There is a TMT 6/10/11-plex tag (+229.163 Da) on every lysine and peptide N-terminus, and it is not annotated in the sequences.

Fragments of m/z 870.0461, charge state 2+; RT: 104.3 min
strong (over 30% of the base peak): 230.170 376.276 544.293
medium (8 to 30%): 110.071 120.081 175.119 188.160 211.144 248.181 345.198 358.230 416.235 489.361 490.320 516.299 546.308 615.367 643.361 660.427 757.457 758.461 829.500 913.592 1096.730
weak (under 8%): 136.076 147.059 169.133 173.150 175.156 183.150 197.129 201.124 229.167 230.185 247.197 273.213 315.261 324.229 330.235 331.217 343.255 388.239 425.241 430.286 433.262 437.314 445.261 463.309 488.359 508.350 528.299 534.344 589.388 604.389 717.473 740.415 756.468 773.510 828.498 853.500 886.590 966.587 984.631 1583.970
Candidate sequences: {"DAQVPIILAVNK": "99%"}
Mass error: +1.0 ppm; Species: Homo sapiens; Measured neutral mass: 1738.078 Da; Residues whose order the peaks leave open: none
Marked peaks: 230.170 tag ion; 544.293 b3; 376.276 y1; 643.361 b4; 1096.730 y8; 345.198 b1; 516.299 a3; 490.320 y2; 416.235 b2; 615.367 a4; 660.427 y4; 589.388 y3; 853.500 b6; 773.510 y5; 324.229 internal-PII; 966.587 b7; 740.415 b5; 886.590 y6; 508.350 internal-PIILA; 388.239 a2; 437.314 internal-PIIL

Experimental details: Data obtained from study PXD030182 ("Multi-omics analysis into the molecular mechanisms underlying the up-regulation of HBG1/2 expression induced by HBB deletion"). Source species: Homo sapiens. Sample conditions: strain: HUDEP2; material: cells; mixed conditions: wild type and HBB knockout. Cleaved with trypsin. MS instrument: LTQ Orbitrap | fragmentation: HCD.